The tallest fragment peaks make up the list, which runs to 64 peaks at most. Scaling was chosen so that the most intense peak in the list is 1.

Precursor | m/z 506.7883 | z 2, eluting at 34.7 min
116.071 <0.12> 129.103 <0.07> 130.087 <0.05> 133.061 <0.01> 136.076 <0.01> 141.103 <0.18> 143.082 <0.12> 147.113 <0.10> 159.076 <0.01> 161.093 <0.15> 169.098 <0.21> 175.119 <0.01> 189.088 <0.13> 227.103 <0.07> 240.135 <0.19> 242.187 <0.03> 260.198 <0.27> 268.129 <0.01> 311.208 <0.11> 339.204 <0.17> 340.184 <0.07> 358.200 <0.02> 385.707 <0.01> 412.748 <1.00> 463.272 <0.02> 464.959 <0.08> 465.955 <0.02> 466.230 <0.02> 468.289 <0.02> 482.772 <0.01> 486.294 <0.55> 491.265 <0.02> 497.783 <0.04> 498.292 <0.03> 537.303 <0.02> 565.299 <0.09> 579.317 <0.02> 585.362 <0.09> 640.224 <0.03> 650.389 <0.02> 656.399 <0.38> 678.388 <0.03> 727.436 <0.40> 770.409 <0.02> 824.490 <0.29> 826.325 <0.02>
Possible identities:
1) STPAAVPELK: confident
Modifications: none
Matched intensity: 87%
Bond coverage: 8 of 9
From protein: Nicotinamide/nicotinic acid mononucleotide adenylyltransferase 3 (NMNAT3, Q96T66)
Species: Homo sapiens
Measured neutral mass: 1011.562 Da
Residues the ladder does not order: P7-E8
Ion assignments: 147.113: y1, 260.198: y2, 486.294: y4, 585.362: y5, 656.399: y6, 727.436: y7, 824.490: y8, 412.748: y8^2, 463.272: y9^2, 189.088: b2, 129.103: y1-H2O, 130.087: y1-NH3, 242.187: y2-H2O, 268.129: b3-H2O, 161.093: a2, 497.783: precursor-H2O^2, 141.103: PA-CO internal, 143.082: AA internal, 169.098: PA internal, 227.103: PE internal, 240.135: PAA internal, 339.204: PAAV internal, 565.299: PAAVPE internal

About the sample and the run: Organism(s): Homo sapiens. Fragment ions were generated by HCD.